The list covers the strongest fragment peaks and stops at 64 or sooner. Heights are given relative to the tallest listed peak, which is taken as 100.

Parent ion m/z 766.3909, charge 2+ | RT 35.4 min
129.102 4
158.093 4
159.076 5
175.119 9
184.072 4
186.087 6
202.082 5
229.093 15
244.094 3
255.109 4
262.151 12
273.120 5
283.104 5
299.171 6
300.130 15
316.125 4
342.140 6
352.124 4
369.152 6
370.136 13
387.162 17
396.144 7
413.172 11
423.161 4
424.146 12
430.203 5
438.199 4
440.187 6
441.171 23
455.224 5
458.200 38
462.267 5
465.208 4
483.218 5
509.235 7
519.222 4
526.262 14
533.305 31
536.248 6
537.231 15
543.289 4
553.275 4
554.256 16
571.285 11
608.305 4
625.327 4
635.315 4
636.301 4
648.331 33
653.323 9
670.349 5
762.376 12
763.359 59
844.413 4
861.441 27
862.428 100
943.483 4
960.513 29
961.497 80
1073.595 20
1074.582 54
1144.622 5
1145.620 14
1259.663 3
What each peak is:
158.09 y1-NH3
159.08 b2
175.12 y1
184.07 internal-SN-H2O
186.09 internal-NA
202.08 internal-SN
229.09 internal-NN
255.11 b3-H2O
262.15 y2
273.12 b3
299.17 internal-NAL
300.13 internal-NNA
316.13 internal-SNN
369.15 b4-H2O
370.14 b4-NH3
387.16 b4
430.20 a5
440.19 b5-H2O
441.17 b5-NH3
458.20 b5
462.27 y4
533.31 y5
543.29 a6
553.28 b6-H2O
554.26 b6-NH3
571.29 b6
648.33 y6
653.32 b7-NH3
670.35 b7
763.36 y7
844.41 y8-H2O
862.43 y8
943.48 y9-H2O
961.50 y9
1074.58 y10
1145.62 y11
1259.66 y12
Rank 1: ASNNALVVN[Deamidated]DATVSR [high]
Modifications: deamidation on N9 | Share of listed intensity explained: 74% | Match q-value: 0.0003 | From protein: FHA domain-containing protein (MXAN_0883, Q1DDX9) | Neutral mass: 1530.767 Da

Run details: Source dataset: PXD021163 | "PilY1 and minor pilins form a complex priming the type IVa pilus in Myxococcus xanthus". The sample under study is from Myxococcus xanthus DK 1622. Experimental condition: strain: DK1622 derivative. enzyme=trypsin. Instrument of acquisition: Q Exactive.